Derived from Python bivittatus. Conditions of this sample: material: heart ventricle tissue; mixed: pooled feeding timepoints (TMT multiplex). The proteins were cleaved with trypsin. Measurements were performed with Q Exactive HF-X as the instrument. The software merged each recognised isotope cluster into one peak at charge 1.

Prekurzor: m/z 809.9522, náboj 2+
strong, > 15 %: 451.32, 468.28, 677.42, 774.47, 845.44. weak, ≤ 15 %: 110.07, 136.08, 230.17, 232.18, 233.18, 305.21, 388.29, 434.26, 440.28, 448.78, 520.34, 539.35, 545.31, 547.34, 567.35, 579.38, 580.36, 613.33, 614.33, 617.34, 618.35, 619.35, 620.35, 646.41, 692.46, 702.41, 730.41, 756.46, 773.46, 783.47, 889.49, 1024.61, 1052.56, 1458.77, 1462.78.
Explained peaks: 451.32 y1 +K[+304.2071] | 580.36 y2 +E | 677.42 y3 +P | 774.47 y4 +P | 889.49 y5 +D | 1052.56 y6 +Y | 468.28 b1 +[+304.2071]-Y | 567.35 b2 +V | 730.41 b3 +Y | 845.44 b4 +D | 756.46 y4-H2O | 440.28 a1 | 539.35 a2 | 702.41 a3 | 136.08 immonium Y | 305.21 tag ion
Peptide: [+304.2071]-YVYDPPEK[+304.2071] (99%)
Molecular formula: C64[13C]14H117N11[15N]4O21 | Share of listed intensity explained: 71% | Protein match: NADH dehydrogenase [ubiquinone] 1 beta subcomplex subunit 5, mitochondrial (NDUFB5, A0A9F2NAB5) | Organism: Python bivittatus | Precursor neutral mass: 1617.890 Da